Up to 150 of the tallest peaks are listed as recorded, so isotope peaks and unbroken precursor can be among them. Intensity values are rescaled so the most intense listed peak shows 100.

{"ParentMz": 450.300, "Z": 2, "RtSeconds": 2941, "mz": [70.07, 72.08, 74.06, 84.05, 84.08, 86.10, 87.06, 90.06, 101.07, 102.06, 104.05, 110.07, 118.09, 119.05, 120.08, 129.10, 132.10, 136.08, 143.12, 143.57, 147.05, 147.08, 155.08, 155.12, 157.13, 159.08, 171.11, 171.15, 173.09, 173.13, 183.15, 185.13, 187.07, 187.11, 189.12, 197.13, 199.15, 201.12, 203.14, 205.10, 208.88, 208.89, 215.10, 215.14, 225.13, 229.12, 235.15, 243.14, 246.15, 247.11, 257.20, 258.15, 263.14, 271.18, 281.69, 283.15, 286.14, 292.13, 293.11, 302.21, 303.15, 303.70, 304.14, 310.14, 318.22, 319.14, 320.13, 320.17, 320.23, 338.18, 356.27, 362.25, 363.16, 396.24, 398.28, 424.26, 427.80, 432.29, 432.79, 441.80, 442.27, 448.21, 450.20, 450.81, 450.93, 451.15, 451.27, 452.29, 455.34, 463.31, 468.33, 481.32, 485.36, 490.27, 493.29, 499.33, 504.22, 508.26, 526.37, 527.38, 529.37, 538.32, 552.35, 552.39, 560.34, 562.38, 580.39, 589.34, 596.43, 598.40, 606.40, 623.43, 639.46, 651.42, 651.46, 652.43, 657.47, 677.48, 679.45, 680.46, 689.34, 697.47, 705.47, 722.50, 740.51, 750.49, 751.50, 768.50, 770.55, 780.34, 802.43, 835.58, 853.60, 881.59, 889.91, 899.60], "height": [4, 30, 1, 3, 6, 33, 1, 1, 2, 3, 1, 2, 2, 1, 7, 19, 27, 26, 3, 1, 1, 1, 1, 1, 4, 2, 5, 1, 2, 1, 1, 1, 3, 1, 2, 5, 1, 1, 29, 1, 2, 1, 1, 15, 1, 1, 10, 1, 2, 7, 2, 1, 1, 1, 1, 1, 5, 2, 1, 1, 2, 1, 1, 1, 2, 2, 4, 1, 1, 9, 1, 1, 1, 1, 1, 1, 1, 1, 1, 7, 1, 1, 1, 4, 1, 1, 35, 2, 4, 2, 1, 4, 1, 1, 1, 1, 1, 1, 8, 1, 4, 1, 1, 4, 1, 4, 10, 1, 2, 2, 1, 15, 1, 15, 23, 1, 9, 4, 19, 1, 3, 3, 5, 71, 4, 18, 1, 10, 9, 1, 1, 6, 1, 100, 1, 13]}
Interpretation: ELKKVVAL - 0.99
PTMs: none
Molecular formula: C42H78N10O11
Theoretical neutral mass: 898.5852 Da
Matched intensity: 34%
Cleavages seen: 7 of 7
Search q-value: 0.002
From protein: Tyrosine-protein kinase BTK (BTK, Q06187)
Residues whose order the peaks leave open: none
Explained peaks:
  86.10 imm L/I
  72.08 imm V
  203.14 y2
  132.10 y1
  679.45 b6-H2O
  750.49 b7-H2O
  215.14 a2
  899.60 prec
  768.50 b7
  580.39 b5-H2O
  657.47 y6
  770.55 y7
  84.08 imm K-NH3
  455.34 internal-KKVV
  529.37 y5
  740.51 a7
  481.32 b4-H2O
  84.05 imm E-H2O
  697.47 b6
  102.06 a1
  598.40 b5
  751.50 b7-H2O 13C
  356.27 internal-KKV
  243.14 b2
  499.33 b4
  398.28 internal-KVVA
  302.21 y3
  225.13 b2-H2O
  185.13 y2-H2O
  680.46 b6-H2O 13C

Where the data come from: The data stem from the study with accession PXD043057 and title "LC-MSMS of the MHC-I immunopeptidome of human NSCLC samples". The sample was taken from Homo sapiens. Recorded for this sample: material: lung tumor tissue; clinical group: non-small cell lung carcinoma; extract: MHC class I immunoprecipitation (W6/32), eluted peptides. These peptides were analyzed without prior protease digestion. Spectra from orbitrap.